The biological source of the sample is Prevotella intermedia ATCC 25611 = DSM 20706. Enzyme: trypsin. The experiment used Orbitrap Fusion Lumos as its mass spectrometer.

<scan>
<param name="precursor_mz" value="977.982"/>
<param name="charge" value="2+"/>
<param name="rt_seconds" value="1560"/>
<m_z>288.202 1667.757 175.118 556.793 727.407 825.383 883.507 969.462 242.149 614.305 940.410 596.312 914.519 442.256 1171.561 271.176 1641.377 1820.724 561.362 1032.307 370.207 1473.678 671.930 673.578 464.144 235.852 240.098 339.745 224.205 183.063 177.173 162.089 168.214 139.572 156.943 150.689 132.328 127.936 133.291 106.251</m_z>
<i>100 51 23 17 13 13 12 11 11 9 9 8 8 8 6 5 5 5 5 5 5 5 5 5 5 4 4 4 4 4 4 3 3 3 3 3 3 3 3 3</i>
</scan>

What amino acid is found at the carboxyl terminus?
Arginine (R).

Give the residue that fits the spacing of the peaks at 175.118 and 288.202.
Gap of 113.084 observed, consistent with residue mass 113.084 for leucine or isoleucine (L/I).

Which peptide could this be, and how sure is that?
1) IQQAATDDNDRPINDIR [0.99]

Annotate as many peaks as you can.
{"y1": 175.118, "b2": 242.149, "y2-NH3": 271.176, "y2": 288.202, "b3": 370.207, "y9(2+)": 556.793, "y10(2+)": 614.305, "y6": 727.407, "y7": 883.507, "parent-NH3(2+)": 969.462, "b15": 1667.757}